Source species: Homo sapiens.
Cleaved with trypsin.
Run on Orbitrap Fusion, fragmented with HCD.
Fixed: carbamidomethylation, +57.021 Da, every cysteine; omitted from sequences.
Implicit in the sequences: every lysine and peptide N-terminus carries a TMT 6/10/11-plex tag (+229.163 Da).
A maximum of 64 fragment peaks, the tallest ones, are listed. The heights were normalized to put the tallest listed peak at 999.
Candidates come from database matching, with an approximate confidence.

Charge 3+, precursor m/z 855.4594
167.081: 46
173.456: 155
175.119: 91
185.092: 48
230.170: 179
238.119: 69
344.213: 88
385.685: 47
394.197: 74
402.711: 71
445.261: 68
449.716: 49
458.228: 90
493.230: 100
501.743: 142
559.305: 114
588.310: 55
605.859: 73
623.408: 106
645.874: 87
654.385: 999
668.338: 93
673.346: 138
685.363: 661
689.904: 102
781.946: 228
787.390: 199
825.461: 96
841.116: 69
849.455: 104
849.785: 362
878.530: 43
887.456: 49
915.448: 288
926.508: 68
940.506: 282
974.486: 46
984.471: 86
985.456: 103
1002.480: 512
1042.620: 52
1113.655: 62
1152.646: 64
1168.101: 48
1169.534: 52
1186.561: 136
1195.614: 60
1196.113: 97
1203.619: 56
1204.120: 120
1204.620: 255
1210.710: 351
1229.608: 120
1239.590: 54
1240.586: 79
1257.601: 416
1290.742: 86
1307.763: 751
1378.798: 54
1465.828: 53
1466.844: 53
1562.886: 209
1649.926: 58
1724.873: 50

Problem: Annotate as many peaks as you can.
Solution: y10(2+) 654.385; y10 1307.763; y6 685.363; b7 1002.480; b10 1257.601; prec-NH3(3+) 849.785; y9 1210.710; b6 915.448; b14(2+) 940.506; y13(2+) 781.946; y13 1562.886; b5 787.390; cleaved tag 230.170; b4 673.346; b9 1186.561; a10 1229.608; b3 559.305; PPAK internal 623.408; prec-H2O(3+) 849.455; b7-NH3 985.456; y11(2+) 689.904; y14(2+) 825.461; y6-NH3 668.338; y1 175.119; b1 344.213; y10-NH3(2+) 645.874; y10-NH3 1290.742; b7-H2O 984.471; b10-NH3 1240.586; y9(2+) 605.859; b2 445.261; y8 1113.655; y14 1649.926; y5 588.310; b10-H2O 1239.590; y11 1378.798; y12 1465.828; y7 1042.620; b9-NH3 1169.534; a6 887.456; SP internal 185.092; SP-H2O internal 167.081; a7 974.486

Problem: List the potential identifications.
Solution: NTNNNQSPSAPPAKPPSTQR
Probability correct: 0.99